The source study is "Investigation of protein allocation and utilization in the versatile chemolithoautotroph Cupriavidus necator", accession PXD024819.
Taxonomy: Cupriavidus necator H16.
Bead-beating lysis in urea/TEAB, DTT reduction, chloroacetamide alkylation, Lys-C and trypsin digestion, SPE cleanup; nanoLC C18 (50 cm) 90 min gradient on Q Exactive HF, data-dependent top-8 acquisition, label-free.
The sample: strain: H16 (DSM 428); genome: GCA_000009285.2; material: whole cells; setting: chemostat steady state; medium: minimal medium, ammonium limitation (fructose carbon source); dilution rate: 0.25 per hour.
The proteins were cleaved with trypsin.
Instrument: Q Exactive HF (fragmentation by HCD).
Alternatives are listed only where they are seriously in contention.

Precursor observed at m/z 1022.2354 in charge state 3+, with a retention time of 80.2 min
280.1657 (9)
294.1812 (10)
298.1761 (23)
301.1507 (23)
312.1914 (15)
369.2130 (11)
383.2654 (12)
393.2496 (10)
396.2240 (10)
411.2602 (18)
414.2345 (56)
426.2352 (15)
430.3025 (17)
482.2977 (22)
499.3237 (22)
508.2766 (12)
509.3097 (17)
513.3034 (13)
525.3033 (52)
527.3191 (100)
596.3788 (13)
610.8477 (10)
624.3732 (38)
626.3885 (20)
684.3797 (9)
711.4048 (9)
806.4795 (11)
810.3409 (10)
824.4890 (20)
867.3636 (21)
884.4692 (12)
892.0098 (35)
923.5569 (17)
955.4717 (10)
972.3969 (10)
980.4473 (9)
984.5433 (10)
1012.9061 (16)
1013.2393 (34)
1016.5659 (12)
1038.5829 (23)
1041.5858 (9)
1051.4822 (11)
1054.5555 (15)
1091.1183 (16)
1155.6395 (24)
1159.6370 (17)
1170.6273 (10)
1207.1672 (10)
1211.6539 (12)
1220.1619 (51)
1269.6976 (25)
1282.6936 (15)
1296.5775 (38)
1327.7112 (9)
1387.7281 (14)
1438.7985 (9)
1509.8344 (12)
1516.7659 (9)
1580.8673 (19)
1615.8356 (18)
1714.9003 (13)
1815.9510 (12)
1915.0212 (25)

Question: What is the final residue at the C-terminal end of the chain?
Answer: Residue: lysine (K).

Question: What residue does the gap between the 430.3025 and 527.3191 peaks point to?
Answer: The separation is 97.0166, consistent with asparagine (N) with ammonia loss at residue mass 97.0164.

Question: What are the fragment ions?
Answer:
m/z 430.3025: y(4)
m/z 527.3191: y(5)
m/z 626.3885: y(6)
m/z 884.4692: y(8)
m/z 1282.6936: y(12)
m/z 1438.7985: y(13)
m/z 1509.8344: y(14)
m/z 1580.8673: y(15)
m/z 298.1761: b(3)
m/z 411.2602: b(4)
m/z 525.3033: b(5)
m/z 624.3732: b(6)
m/z 711.4048: b(7)
m/z 824.4890: b(8)
m/z 923.5569: b(9)
m/z 1038.5829: b(10)
m/z 892.0098: b(17)^2
m/z 1041.5858: b(20)^2
m/z 1091.1183: b(21)^2
m/z 1155.6395: b(22)^2
m/z 1220.1619: b(23)^2
m/z 1269.6976: b(24)^2
m/z 369.2130: y(7)-H2O^2
m/z 280.1657: b(3)-H2O
m/z 393.2496: b(4)-H2O
m/z 508.2766: b(5)-NH3
m/z 806.4795: b(8)-H2O
m/z 1211.6539: b(23)-NH3^2
m/z 383.2654: a(4)
m/z 596.3788: a(6)
m/z 1016.5659: precursor-NH3^3
m/z 294.1812: PTI-H2O internal
m/z 301.1507: NVS internal
m/z 312.1914: PTI internal
m/z 414.2345: INVS internal
m/z 426.2352: PTIN internal

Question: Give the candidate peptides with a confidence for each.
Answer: VPTINVSLVDLSFVAARPTTVEEVN(-17.03)GILK
Certainty: very likely, 85%
Next best: n/a

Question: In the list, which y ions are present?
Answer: y4, y5, y6, y8, y12, y13, y14 and y15.

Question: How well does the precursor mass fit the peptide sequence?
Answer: The calculated m/z is 1022.2358, so the error is -0.4 ppm.

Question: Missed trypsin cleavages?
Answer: No.